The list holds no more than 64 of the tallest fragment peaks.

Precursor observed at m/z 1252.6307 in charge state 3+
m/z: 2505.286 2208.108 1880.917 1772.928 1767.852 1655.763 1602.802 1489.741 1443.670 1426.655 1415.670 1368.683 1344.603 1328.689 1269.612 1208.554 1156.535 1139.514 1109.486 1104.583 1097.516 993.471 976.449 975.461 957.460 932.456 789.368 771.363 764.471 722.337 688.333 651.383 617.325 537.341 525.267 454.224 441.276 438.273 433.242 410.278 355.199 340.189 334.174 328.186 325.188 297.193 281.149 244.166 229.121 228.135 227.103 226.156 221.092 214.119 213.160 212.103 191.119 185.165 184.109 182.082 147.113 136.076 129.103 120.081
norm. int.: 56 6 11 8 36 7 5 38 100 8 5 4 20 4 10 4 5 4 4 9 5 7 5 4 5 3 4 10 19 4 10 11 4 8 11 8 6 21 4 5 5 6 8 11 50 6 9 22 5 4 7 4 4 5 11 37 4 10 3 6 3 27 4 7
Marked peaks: 182.082: y1; 281.149: y2; 957.460: b9; 1344.603: b13; 1443.670: b14; 722.337: b14++; 1767.852: b17; 1880.917: b18; 1426.655: b14-NH3; 932.456: b18-NH3++; 1489.741: b28-NH3++; 191.119: a2; 1415.670: a14; 325.188: internal PNL; 334.174: internal GYL; 340.189: internal IPE; 433.242: internal GYLV; 438.273: internal PNLI; 525.267: internal PELNA; 537.341: internal PNLIV; 651.383: internal PNLIVN; 688.333: internal PELNAY; 120.081: imm(F); 136.076: imm(Y)
Call: AFQGTMLAHTDGNVPNLIVNIPELNAYTFGYLVY (prob. 60%)
Neutral mass: 3754.870 Da

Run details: Sample from Bacillus subtilis subsp. subtilis str. 168. Sample details: strain: 168. The peptides come from proteins digested with trypsin. The peptides were measured on Q Exactive.